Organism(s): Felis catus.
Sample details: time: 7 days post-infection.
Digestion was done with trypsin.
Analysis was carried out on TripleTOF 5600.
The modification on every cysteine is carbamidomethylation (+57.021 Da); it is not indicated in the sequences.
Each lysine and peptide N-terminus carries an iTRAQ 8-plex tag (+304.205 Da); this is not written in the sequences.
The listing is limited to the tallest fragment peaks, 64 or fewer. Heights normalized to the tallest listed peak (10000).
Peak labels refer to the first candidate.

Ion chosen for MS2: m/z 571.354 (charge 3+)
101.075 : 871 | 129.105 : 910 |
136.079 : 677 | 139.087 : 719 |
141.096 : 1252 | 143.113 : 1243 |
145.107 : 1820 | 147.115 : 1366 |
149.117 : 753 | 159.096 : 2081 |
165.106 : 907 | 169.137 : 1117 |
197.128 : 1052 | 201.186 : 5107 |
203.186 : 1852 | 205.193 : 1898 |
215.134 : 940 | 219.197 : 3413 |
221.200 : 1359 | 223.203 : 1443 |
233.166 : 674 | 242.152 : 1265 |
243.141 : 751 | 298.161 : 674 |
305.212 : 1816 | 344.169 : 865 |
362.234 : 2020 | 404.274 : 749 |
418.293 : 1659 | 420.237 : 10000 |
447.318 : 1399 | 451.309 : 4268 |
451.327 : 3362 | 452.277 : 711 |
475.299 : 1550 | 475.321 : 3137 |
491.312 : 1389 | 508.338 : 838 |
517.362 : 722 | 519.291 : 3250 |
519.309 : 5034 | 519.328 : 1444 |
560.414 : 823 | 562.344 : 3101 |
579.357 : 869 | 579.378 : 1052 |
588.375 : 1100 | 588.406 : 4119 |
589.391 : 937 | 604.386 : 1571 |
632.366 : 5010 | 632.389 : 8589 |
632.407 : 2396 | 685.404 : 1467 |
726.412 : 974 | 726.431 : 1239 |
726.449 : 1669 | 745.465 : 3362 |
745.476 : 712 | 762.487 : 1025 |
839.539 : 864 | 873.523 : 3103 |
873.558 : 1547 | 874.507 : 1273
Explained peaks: 579.378 -> y2 +QK, 726.449 -> y3 +F, 839.539 -> y4 +L, 420.237 -> b1 +D, 519.309 -> b2 +V, 632.389 -> b3 +L, 745.476 -> b4 +L, 873.523 -> b5 +Q, 562.344 -> y2-NH3, 491.312 -> a2, 604.386 -> a3, 305.212 -> whole tag
Plausible peptides:
1. DVLLQLFQK	very high
Mods: only the fixed ones | Elemental formula: C66[13C]14H134N18[15N]2O20 | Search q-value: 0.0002 | Protein: DnaJ heat shock protein family (Hsp40) member C17 (DNAJC17, A0ABI7XIB0) | Protein positions: 219-227 | Organism: Felis catus | Stretches of unproven order: Q8-K9